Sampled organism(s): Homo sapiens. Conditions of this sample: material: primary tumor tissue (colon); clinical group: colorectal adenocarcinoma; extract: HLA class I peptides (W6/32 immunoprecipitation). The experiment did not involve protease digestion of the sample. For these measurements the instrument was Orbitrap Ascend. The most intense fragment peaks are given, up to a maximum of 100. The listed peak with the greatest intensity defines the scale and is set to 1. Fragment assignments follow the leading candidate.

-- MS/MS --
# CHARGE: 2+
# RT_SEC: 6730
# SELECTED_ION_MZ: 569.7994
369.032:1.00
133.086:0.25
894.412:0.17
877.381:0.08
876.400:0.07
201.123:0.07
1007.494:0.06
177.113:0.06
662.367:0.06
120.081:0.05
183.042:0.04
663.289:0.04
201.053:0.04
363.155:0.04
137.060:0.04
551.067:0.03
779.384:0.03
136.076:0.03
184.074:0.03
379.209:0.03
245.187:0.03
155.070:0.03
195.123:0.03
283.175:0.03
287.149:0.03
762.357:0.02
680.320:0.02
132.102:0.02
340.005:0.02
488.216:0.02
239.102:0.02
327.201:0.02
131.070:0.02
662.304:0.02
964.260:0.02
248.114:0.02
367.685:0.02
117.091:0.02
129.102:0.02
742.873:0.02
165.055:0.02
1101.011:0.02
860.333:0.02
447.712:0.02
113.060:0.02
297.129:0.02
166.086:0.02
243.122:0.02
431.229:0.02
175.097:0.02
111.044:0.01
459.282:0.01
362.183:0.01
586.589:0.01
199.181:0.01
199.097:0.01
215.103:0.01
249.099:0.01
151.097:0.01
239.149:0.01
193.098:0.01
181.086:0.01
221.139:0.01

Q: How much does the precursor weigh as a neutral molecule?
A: Evaluating 2 × (m/z − 1.00728) gives 1137.584 Da.

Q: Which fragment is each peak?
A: 132.102 is y1 +L; 245.187 is y2 +L; 459.282 is y4 +VD; 379.209 is b3 +QHL; 680.320 is b5 +WD; 779.384 is b6 +V; 894.412 is b7 +D; 447.712 is b7++; 1007.494 is b8 +L; 248.114 is b2-H2O; 249.099 is b2-NH3; 362.183 is b3-NH3; 662.304 is b5-H2O; 663.289 is b5-NH3; 762.357 is b6-NH3; 876.400 is b7-H2O; 877.381 is b7-NH3

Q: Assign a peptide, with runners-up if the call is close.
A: QHLWDVDLL (confidence 99%)

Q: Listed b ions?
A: b3, b5, b6, b7 and b8.

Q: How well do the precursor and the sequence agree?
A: m/z (calc) = 569.7982; error = +2.1 ppm.